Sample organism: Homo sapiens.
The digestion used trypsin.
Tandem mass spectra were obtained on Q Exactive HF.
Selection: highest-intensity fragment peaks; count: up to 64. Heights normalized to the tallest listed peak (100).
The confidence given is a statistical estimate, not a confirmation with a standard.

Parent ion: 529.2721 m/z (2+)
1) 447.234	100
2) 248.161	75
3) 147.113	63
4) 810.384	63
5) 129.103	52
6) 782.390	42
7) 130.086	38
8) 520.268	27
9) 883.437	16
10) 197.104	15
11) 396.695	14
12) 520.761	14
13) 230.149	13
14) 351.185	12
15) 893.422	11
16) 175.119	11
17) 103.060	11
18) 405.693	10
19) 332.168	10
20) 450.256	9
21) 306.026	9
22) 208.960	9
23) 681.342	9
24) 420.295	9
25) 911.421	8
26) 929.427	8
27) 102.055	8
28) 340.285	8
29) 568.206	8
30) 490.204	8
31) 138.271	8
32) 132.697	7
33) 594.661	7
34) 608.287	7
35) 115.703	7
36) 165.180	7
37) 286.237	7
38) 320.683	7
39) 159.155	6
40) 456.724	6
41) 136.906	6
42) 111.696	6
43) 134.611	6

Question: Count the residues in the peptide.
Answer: It contains 10 residues.

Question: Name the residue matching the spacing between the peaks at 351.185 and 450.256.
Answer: Gap: 99.071 | Match: valine (V) | Residue mass: 99.068

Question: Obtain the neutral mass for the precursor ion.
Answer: From (m/z − 1.00728) × 2 we get 1056.530 Da.

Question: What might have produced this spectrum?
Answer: GRHVGSSETK
Estimated confidence: high

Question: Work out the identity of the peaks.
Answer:
ion	m/z
y1	147.113
y2	248.161
y6	608.287
b3	351.185
b4	450.256
b7	681.342
b8	810.384
b8^2	405.693
y1-H2O	129.103
y1-NH3	130.086
y2-H2O	230.149
b2-NH3	197.104
b7-H2O^2	332.168
b8-H2O^2	396.695
b9-H2O	893.422
a8	782.390
prec-H2O^2	520.268
prec-NH3^2	520.761
E immonium	102.055

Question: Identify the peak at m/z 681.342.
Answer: The peak at m/z 681.342 comes from b7, that is, the first 7 residues (GRHVGSS), charge 1+.

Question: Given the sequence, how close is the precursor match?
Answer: A theoretical m/z of 529.2729 puts the error at -1.5 ppm.

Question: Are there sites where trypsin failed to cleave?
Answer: Missed after R2; count 1.

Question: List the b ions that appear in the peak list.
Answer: b3, b4, b7 and b8.